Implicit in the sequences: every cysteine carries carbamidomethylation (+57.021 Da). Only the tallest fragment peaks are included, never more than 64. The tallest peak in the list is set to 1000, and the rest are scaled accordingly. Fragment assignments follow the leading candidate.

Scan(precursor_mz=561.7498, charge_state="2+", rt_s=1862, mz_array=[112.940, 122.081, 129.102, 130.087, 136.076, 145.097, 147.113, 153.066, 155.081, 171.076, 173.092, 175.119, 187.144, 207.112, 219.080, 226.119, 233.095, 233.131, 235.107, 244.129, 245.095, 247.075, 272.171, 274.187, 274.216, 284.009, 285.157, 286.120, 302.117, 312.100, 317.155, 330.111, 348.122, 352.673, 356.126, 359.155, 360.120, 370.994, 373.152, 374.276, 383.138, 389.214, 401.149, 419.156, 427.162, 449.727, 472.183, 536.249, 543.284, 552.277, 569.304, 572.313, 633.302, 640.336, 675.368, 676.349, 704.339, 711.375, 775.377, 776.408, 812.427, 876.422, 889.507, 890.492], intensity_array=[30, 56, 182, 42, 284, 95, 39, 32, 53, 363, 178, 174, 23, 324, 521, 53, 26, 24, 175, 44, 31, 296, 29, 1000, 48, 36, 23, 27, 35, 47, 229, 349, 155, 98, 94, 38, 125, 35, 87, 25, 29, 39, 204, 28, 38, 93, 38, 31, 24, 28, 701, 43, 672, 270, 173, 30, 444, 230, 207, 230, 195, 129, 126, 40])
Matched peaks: y1 at 175.119, y2 at 274.187, y3 at 389.214, y4 at 536.249, y5 at 633.302, y5²⁺ at 317.155, y6 at 704.339, y6²⁺ at 352.673, y7 at 775.377, y8 at 876.422, b2 at 247.075, b3 at 348.122, b4 at 419.156, y5-CH4SO at 569.304, y5-CH4SO²⁺ at 285.157, y6-CH4SO at 640.336, y7-CH4SO at 711.375, y8-CH4SO at 812.427, b3-H2O at 330.111, b4-H2O at 401.149, b5-H2O at 472.183, a2 at 219.080, int TA-CO at 145.097, int TA-H2O at 155.081, int TA at 173.092, int TAA-H2O at 226.119, int MT at 233.095, int TAA at 244.129, int PM(ox) at 245.095, int PM(ox)D at 360.120
Shortlist:
#1 DMTAAPM(ox)DVR (prob. 99%)
Elemental formula: C44H75N13O17S2
Bonds covered: 8 of 9
Protein: Replication protein A 32 kDa subunit (RPA2, P15927)
Taxon: Homo sapiens
Order not shown by the fragments: D1-M2

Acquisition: Source species: Homo sapiens. Fragmentation type: HCD.